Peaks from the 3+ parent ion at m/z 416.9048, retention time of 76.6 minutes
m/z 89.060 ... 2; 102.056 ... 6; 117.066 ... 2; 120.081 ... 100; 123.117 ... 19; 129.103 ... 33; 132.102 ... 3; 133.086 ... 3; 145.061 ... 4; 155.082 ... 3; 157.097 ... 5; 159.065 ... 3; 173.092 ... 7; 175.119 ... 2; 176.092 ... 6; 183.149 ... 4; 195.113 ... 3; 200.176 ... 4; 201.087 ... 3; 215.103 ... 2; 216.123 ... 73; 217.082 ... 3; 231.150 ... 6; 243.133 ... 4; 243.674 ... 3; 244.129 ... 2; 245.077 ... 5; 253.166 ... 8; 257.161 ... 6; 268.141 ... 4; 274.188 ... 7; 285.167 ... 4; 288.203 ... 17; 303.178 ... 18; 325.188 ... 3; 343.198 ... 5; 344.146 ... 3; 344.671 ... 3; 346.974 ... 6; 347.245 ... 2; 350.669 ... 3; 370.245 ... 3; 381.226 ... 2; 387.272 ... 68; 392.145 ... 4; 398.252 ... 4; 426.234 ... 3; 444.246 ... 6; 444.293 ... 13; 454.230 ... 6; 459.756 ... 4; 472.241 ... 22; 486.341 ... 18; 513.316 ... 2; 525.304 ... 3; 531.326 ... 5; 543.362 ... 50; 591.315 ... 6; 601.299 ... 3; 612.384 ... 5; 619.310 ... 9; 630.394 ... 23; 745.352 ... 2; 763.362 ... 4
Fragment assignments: 274.188 [y2], 387.272 [y3], 486.341 [y4], 243.674 [y4^2], 543.362 [y5], 630.394 [y6], 343.198 [b3], 472.241 [b4], 619.310 [b5], 763.362 [b7], 257.161 [y2-17], 370.245 [y3-17], 612.384 [y6-18], 325.188 [b3-18], 454.230 [b4-18], 601.299 [b5-18], 344.671 [b6-18^2], 745.352 [b7-18], 200.176 [a2], 444.246 [a4], 591.315 [a5], 117.066 [internal-SG-28], 129.103 [internal-GV-28], 145.061 [internal-SG], 157.097 [internal-GV], 215.103 [internal-VD], 217.082 [internal-DE-28], 244.129 [internal-SGV], 245.077 [internal-DE], 344.146 [internal-VDE], 392.145 [internal-DEF], 102.056 [imm. E], 120.081 [imm. F]
Peptide: KVDEFSGVLRV
Chance of being right: 0.99
Modified residues: none
Chemical formula: C56H93N15O17
Theoretical neutral mass: 1247.6874 Da
Mass error: +4.1 ppm
Intensity explained: 64%
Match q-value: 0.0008
Source protein: Sacsin (SACS, Q9NZJ4)
Protein positions: 2084-2094
Species: Homo sapiens
Observed mass: 1247.693 Da

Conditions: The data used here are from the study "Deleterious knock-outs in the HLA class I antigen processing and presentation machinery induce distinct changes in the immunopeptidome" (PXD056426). The sample was sourced from Homo sapiens. Sample conditions: strain: HAP1; material: cultured cells; extract: HLA class I immunopeptides (W6/32 immunoprecipitation). Protease digestion: not performed. Run on Q Exactive HF, fragmented with HCD.